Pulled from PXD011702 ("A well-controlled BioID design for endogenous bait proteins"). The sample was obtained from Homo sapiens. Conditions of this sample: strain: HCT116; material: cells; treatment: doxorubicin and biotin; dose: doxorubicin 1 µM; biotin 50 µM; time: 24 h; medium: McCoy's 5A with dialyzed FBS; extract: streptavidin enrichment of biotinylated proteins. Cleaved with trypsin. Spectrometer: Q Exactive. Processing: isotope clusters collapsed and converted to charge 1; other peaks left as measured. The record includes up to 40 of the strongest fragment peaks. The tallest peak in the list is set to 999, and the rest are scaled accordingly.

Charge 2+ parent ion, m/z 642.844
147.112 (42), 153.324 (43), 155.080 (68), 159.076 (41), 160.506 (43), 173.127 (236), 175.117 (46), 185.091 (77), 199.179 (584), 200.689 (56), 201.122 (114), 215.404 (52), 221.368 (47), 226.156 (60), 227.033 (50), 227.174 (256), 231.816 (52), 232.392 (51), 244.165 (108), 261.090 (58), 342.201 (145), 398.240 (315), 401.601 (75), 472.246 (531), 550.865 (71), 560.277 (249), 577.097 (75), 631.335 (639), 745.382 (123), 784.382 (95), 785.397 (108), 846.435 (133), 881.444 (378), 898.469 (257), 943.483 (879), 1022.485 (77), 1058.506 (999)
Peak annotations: 147.112 y1 | 631.335 y7 | 745.382 y8 | 846.435 y9 | 943.483 y10 | 472.246 y10²⁺ | 1058.506 y11 | 227.174 b2 | 342.201 b3 | 201.122 y2-NH3 | 199.179 a2 | 159.076 int(SA) | 185.091 int(PS)
Sequences that fit:
* LLDPTNPSAGTAK: 99%
Source protein: MYND-type zinc finger-containing chromatin reader ZMYND8 (ZMYND8, Q9ULU4); Protein's organism: Homo sapiens; Observed mass: 1283.673 Da